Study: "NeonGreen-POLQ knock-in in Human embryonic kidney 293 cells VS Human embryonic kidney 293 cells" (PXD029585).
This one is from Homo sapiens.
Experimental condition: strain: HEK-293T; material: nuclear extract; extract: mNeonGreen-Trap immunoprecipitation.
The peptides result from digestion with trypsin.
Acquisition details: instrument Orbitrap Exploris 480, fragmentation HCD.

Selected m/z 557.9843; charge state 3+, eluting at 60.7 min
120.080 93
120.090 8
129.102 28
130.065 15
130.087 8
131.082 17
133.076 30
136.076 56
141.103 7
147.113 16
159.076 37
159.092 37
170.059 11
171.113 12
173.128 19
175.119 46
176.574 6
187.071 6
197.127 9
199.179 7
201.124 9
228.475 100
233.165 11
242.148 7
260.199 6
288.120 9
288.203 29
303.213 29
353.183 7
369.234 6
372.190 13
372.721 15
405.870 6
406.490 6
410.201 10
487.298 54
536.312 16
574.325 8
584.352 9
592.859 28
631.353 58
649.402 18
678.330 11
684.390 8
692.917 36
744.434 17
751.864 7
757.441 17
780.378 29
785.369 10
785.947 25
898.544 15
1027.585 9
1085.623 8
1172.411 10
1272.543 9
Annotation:
y1: 175.119
y2: 303.213
y4: 487.298
y9^2: 536.312
y10^2: 592.859
y11^2: 649.402
y12^2: 692.917
y13^2: 757.441
y14^2: 785.947
b2: 159.076
b3: 288.120
y10-17^2: 584.352
a2: 131.082
Best hit: TGESILSLLRDPSKR (very strong)
Mods: none; Elemental formula: C71H126N22O24; Calculated monoisotopic mass: 1670.9315 Da; Error: -0.3 ppm; Organism: Homo sapiens; Precursor neutral mass: 1670.931 Da